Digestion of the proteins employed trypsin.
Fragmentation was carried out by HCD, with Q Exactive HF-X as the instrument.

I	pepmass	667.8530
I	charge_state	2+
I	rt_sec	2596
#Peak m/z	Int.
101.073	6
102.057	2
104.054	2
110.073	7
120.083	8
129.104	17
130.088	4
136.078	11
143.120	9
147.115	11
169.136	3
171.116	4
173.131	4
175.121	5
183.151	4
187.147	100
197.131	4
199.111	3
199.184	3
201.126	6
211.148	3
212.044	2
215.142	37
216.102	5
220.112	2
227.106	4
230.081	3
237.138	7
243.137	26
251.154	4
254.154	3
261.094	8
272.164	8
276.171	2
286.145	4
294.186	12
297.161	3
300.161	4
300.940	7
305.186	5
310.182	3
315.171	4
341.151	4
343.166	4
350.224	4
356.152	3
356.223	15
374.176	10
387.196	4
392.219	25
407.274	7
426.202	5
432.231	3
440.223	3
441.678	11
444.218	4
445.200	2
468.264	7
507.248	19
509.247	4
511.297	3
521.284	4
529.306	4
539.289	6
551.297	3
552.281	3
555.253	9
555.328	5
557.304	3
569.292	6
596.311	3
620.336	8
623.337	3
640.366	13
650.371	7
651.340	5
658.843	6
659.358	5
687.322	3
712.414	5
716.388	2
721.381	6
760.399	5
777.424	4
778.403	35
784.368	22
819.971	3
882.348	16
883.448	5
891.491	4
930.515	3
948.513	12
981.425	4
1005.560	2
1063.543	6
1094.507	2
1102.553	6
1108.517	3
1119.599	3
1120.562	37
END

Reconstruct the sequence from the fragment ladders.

The precursor, m/z 667.8530 with charge state 2+, has neutral mass 1333.691 Da.

Start at 19.018 (water plus a proton) and follow the y series from the C-terminus:
y1 147.115: +128.097 = K
y3 305.186: +158.071 = a gap, perhaps A + S, or G + T
y4 392.219: +87.033 = S
y5 507.248: +115.029 = a mass that would fit D
y6 620.336: +113.088 = L/I
y7 721.381: +101.045 = T
y8 778.403: +57.022 = G
y9 891.491: +113.088 = L/I
y10 948.513: +57.022 = G
y11 1063.543: +115.030 = D
y12 1120.562: +57.019 = G
Last y ion to whole peptide (MH+): 214.14 = a gap, perhaps L/I + T

b ions, from the N-terminus, starting at a proton (1.007):
b2 215.142: +214.135 = a gap, perhaps L/I + T
b3 272.164: +57.022 = G
b4 387.196: +115.032 = D
b5 444.218: +57.022 = G
b6 557.304: +113.086 = L/I

Partial sequence: (214.135 Da)GDGLGTL(115.029 Da)S(158.071 Da)K. Mass does not tell L from I, so L stands for either.

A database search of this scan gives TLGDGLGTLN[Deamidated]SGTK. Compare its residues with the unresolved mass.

The gap of 214.135 is TL, calculated 214.132.
The gap of 115.029 is N[Deamidated], calculated 115.027.
The gap of 158.071 is GT, calculated 158.069.
Peptide mass: 1333.673 Da (calculated).

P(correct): 0.99
Peaks accounted for: a2 (187.15), y12 (1120.56), b2 (215.14), y8 (778.40), y4 (392.22), y5 (507.25), y1-H2O (129.10), y10 (948.51), y1 (147.12), LG-CO internal (143.12), y6 (620.34), b3 (272.16), y12-H2O (1102.55), b6-H2O (539.29), y7 (721.38), prec-H2O^2 (658.84), y11 (1063.54), b5-H2O (426.20), y8-H2O (760.40), y3 (305.19), y9 (891.49), y1-NH3 (130.09), LGDG internal (343.17), b4 (387.20), b5 (444.22), a6 (529.31), b2-H2O (197.13), LG internal (171.12), LGD internal (286.15), GDG internal (230.08), b6 (557.30), b7-H2O (596.31), b3-H2O (254.15)